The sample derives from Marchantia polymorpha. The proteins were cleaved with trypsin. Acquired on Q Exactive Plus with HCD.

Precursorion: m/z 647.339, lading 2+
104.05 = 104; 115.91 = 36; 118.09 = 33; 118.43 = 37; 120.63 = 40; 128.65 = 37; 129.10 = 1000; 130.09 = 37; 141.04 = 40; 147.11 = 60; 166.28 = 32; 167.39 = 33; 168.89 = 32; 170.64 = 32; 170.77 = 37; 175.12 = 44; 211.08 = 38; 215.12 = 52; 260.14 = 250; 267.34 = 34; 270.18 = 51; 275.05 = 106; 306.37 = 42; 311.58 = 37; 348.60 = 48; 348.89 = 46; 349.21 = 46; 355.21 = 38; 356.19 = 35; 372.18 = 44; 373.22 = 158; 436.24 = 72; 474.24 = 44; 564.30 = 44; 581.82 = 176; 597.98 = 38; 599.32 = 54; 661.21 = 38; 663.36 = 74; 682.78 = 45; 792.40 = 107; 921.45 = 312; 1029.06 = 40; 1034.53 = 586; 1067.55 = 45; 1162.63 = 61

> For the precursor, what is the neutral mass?
Evaluating 2 × (m/z − 1.00728) gives 1292.663 Da.

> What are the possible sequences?
MKIEEVQSTTK
Chance of being right: 99%
Alternatives: -

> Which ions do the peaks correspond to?
immonium M 104.05
y1-H2O 129.10
y1-NH3 130.09
y1 147.11
b2 260.14
y3 349.21
b3-H2O 355.21
b3-NH3 356.19
int. IEE 372.18
b3 373.22
y4 436.24
y5 564.30
y10(2+) 581.82
y6 663.36
y7 792.40
y8 921.45
y9 1034.53
y10 1162.63

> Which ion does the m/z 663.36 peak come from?
The peak at m/z 663.36 is assigned to y6, which represents the last 6 residues (VQSTTK), charge 1+.

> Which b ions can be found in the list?
b2 and b3.

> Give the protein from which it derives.
RuvB-like helicase (AXG93_2646s1170, A0A176W4Q7), residues 1 to 11.